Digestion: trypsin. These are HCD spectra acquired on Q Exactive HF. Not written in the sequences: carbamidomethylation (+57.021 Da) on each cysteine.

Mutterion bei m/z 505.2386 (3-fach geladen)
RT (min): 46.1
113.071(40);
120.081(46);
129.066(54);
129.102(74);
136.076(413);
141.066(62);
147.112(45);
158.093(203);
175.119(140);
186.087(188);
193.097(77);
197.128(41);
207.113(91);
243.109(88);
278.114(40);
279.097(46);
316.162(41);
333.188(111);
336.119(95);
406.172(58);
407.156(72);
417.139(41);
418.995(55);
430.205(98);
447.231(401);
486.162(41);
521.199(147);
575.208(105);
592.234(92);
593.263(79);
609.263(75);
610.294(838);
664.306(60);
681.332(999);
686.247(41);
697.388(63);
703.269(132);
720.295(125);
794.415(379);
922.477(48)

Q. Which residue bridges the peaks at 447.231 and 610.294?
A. The observed gap, 163.063, agrees with the residue mass of tyrosine (Y), 163.063.

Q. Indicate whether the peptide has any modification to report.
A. No, there is none to report.

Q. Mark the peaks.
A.
175.119: y1+
333.188: y3+
447.231: y4+
610.294: y5+
681.332: y6+
794.415: y7+
922.477: y8+
186.087: b2+
243.109: b3+
406.172: b4+
521.199: b5+
592.234: b6+
720.295: b7+
316.162: y3-NH3+
430.205: y4-NH3+
593.263: y5-NH3+
664.306: y6-NH3+
575.208: b6-NH3+
703.269: b7-NH3+
158.093: a2+
129.066: int(AG)
278.114: int(YN)
279.097: int(YD)
336.119: int(GYD)
407.156: int(AGYD)
136.076: Imm-Y

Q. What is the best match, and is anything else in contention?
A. NAGYDAQIAYNSAR
Conf.: 99%
Other possibilities: n/a

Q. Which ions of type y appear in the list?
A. y1, y3, y4, y5, y6, y7 and y8.

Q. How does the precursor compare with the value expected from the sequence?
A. -1.2 ppm, based on a calculated m/z of 505.2392.